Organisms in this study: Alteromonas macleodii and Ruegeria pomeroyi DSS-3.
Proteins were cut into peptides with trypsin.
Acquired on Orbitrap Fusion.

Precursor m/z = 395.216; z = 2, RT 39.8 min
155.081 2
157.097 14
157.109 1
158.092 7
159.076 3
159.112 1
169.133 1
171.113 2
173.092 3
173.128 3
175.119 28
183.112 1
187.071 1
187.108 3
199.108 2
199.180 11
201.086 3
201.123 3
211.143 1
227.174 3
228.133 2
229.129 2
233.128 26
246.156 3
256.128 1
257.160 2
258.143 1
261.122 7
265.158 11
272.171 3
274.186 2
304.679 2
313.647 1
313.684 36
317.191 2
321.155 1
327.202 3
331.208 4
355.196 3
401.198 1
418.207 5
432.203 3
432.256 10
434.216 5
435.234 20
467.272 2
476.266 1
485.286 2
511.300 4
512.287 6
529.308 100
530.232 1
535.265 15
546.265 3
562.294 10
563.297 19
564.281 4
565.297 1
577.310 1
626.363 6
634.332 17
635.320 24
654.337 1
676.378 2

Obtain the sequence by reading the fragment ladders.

Precursor: m/z 395.216; charge: 2+; neutral mass: 788.417 Da.

y series, read from the C-terminus, starting from water plus a proton (19.018):
y1 175.119: +156.101 = R
y2 274.186: +99.067 = V
y3 331.208: +57.022 = G
y4 432.256: +101.048 = T
y5 529.308: +97.052 = P
y6 626.363: +97.055 = P
From the last y ion to the intact peptide (MH+): 163.06 = Y

Spectrum assigned to YPPTGVR (calc. 788.418 Da).

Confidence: high
Labelled peaks: 157.097 -> int GV | 157.109 -> y_1-H2O | 158.092 -> y_1-NH3 | 159.076 -> int TG | 171.113 -> int PT-CO | 175.119 -> y_1 | 199.108 -> int PT | 233.128 -> a_2 | 256.128 -> int PTG | 257.160 -> y_2-NH3 | 258.143 -> int TGV | 261.122 -> b_2 | 265.158 -> y_5²⁺ | 274.186 -> y_2 | 304.679 -> y_6-H2O²⁺ | 313.684 -> y_6²⁺ | 331.208 -> y_3 | 355.196 -> int PTGV | 432.256 -> y_4 | 511.300 -> y_5-H2O | 512.287 -> y_5-NH3 | 529.308 -> y_5 | 626.363 -> y_6